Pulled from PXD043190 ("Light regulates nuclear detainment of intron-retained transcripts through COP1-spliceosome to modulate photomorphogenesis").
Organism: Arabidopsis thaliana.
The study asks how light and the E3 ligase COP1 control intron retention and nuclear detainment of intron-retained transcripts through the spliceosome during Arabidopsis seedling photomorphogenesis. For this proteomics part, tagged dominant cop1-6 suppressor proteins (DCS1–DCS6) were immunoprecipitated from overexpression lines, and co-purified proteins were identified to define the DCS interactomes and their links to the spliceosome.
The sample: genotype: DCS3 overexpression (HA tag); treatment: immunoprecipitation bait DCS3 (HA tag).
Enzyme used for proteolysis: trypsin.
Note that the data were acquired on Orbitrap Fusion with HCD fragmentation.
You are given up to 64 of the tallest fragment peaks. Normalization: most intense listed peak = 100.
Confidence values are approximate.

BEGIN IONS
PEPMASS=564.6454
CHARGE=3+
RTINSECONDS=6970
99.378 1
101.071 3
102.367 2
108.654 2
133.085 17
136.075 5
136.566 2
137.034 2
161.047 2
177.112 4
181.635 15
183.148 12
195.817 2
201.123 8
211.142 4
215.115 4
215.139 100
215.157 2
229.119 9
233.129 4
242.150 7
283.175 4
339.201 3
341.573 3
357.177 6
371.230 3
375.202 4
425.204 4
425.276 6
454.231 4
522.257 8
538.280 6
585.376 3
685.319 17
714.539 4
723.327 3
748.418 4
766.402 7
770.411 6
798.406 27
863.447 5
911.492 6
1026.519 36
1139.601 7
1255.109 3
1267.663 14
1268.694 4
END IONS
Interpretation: YPPPTELLDLQPLPV, near certain
PTMs: none
Formula: C81H126N16O23
Theoretical neutral mass: 1690.9182 Da
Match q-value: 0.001
Order taken from the database: Y1-E6, P12-L13, P14-V15
Annotation:
215.139	y2
425.276	y4
685.319	b6
798.406	b7
911.492	b8
1026.519	b9
1139.601	b10
1267.663	b11
233.129	a2
770.411	a7
183.148	int(PL-CO)
201.123	int(LD-CO)
211.142	int(PL)
229.119	int(LD)
242.150	int(LQ)
339.201	int(LQP)
357.177	int(DLQ)
425.204	int(PPTE)
454.231	int(DLQP)
522.257	int(PPPTE)
101.071	immonium Q
136.075	immonium Y